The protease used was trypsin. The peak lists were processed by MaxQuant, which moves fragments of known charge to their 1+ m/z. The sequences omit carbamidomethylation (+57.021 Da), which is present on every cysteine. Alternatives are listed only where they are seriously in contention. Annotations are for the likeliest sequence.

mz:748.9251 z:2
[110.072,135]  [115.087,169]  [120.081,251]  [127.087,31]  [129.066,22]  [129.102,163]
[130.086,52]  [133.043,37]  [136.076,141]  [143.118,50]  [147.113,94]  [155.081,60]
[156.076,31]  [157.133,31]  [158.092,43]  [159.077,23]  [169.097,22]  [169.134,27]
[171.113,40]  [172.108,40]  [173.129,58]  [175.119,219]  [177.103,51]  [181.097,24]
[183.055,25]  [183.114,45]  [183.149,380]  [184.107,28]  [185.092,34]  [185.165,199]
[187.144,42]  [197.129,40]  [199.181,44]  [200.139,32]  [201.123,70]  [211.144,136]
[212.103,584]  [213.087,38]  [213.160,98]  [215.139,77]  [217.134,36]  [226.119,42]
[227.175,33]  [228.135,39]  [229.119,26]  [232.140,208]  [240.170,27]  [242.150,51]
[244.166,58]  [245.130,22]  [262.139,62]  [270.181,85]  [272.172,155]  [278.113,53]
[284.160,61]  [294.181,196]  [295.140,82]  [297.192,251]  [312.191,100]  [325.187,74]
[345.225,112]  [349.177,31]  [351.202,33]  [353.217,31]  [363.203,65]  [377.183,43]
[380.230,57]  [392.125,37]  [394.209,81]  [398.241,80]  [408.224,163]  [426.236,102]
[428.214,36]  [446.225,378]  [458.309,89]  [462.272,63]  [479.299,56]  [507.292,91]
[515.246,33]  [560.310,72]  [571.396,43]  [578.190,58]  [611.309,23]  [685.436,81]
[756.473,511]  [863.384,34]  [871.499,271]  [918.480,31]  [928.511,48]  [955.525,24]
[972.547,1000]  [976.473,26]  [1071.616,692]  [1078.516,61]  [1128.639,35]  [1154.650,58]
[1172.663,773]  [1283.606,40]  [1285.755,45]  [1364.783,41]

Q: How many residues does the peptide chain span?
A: 15 residues.

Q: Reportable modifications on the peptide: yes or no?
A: No modifications to list.

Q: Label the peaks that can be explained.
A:
175.119 → y1 +R
232.140 → y2 +G
345.225 → y3 +L
458.309 → y4 +L
571.396 → y5 +L
685.436 → y6 +N
756.473 → y7 +A
871.499 → y8 +D
972.547 → y9 +T
1071.616 → y10 +V
1172.663 → y11 +T
1285.755 → y12 +L
212.103 → b3 +GGP
325.187 → b4 +L
426.236 → b5 +T
158.092 → y1-NH3
955.525 → y9-NH3
1154.650 → y11-H2O
1364.783 → y13-H2O
408.224 → b5-H2O
507.292 → b6-H2O
184.107 → a3
297.192 → a4
398.241 → a5
127.087 → internal GP-CO
143.118 → internal LG-CO
155.081 → internal GP
171.113 → internal LG
173.129 → internal TV-CO
183.114 → internal TV-H2O
183.149 → internal PL-CO
187.144 → internal LT-CO
197.129 → internal LT-H2O
199.181 → internal LL-CO
200.139 → internal NL-CO
201.123 → internal TV
211.144 → internal PL
215.139 → internal LT
227.175 → internal LL
228.135 → internal NL
294.181 → internal PLT-H2O
312.191 → internal PLT

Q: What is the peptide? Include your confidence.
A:
* GGPLTVTDANLLLGR	99%